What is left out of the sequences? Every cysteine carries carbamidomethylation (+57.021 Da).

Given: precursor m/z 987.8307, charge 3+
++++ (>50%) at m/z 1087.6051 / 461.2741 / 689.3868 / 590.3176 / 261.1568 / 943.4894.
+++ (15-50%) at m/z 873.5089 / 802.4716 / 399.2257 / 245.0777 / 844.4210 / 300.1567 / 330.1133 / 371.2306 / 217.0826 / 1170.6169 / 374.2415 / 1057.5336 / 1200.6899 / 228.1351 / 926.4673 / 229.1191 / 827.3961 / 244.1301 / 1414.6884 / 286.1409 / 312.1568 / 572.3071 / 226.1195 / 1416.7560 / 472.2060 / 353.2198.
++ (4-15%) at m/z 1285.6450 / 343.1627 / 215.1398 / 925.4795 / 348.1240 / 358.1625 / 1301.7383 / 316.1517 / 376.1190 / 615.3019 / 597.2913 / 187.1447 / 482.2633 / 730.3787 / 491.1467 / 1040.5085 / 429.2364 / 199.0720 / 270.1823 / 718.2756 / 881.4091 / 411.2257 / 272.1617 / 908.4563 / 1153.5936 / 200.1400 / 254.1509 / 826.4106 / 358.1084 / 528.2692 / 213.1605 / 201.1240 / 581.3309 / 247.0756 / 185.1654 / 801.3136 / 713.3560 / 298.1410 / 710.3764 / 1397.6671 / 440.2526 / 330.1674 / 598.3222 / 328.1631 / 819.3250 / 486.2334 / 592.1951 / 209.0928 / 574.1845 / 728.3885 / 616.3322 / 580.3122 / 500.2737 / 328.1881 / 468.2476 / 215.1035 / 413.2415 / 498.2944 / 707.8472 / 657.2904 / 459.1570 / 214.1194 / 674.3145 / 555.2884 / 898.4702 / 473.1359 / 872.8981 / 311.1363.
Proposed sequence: VGLTSSANNVNLDEMDTLVDALVESLNK, very strong, 98%
Mods: none
Calculated monoisotopic mass: 2960.4648 Da
Error: +1.8 ppm
Backbone bonds with an ion: 21 of 27
Species: Fusobacterium nucleatum
Stretches of unproven order: V1-L3, S5-A7, V19-D20, N27-K28
Peaks accounted for:
1087.6051	y10
461.2741	y4
689.3868	y6
590.3176	y5
261.1568	y2
943.4894	b10
873.5089	y8
802.4716	y7
399.2257	LVDA internal
245.0777	DE internal
844.4210	b9
300.1567	DAL internal
330.1133	MDT-H2O internal
371.2306	b4
217.0826	DT internal
1170.6169	b12
374.2415	y3
1057.5336	b11
1200.6899	y11
228.1351	NL internal
926.4673	b10-NH3
229.1191	LD internal
827.3961	b9-NH3
244.1301	y2-NH3
1414.6884	b14
286.1409	VDA internal
312.1568	DTL-H2O internal
572.3071	y5-H2O
1416.7560	y13
472.2060	NLDE internal
353.2198	b4-H2O
1285.6450	b13
343.1627	NLD internal
215.1398	LT internal
925.4795	b10-H2O
348.1240	MDT internal
358.1625	LDE internal
1301.7383	y12
316.1517	VES internal
376.1190	DEM internal
187.1447	LT-CO internal
730.3787	b8
491.1467	DEMD internal
1040.5085	b11-NH3
429.2364	DTLV internal
199.0720	DT-H2O internal
270.1823	b3
272.1617	GLT internal
1153.5936	b12-NH3
200.1400	NL-CO internal
254.1509	GLT-H2O internal
826.4106	b9-H2O
358.1084	DEM-H2O internal
213.1605	LV internal
201.1240	SL internal
247.0756	MD internal
185.1654	LV-CO internal
713.3560	b8-NH3
298.1410	VES-H2O internal
1397.6671	b14-NH3
440.2526	b5-H2O
330.1674	DTL internal
598.3222	b7-H2O
328.1631	NNV internal
616.3322	b7
328.1881	LVD internal
215.1035	VD internal
413.2415	ALVE internal
214.1194	NV internal

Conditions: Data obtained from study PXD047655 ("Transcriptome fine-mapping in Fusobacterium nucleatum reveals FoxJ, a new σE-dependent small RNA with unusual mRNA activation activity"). Source organism: Fusobacterium nucleatum subsp. nucleatum ATCC 23726. The sample: strain: ATCC 23726; material: cells; genome: NZ_CP028109.1. Digestion enzyme: trypsin. The instrument in this experiment was Orbitrap Fusion; ions were fragmented by HCD.